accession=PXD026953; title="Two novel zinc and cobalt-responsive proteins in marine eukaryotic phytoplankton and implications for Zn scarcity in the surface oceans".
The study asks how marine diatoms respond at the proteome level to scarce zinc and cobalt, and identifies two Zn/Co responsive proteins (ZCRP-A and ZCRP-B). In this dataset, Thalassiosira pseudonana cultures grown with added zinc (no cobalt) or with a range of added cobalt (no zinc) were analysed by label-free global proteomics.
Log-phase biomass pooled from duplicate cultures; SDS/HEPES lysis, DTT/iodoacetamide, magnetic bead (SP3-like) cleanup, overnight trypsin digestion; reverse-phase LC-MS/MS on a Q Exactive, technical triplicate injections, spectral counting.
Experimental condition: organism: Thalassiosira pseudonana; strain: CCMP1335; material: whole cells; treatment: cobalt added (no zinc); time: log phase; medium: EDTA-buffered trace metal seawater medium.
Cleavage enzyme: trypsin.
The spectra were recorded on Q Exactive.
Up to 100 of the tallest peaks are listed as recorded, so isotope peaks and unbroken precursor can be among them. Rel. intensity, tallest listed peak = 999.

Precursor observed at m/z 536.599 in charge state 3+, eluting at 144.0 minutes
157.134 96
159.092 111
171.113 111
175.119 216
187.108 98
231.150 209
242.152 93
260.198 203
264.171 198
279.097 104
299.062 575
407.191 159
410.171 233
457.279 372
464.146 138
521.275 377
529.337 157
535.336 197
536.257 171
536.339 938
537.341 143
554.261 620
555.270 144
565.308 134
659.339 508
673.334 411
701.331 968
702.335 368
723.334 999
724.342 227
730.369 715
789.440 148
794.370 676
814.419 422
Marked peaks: y2 (260.198), a2 (264.171), internal YD (279.097), b3 (407.191), internal DFF (410.171), y4-CH4SO (457.279), internal SDNM[Oxidation] (464.146), y4 (521.275), b4 (554.261), y6-CH4SO (659.339), a5 (673.334), b5 (701.331), b5 isotope (702.335), y6 (723.334), y6 isotope (724.342), y7-CH4SO (730.369), y7 (794.370), b6 (814.419)
Shortlist:
1) KYDFFLASDNM[Oxidation]IK [firm]
Calculated mass: 1606.7701 Da
Bond coverage: 7 of 12
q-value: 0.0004
Source protein: 60S ribosomal protein L10A (RPL1, B8C5C3)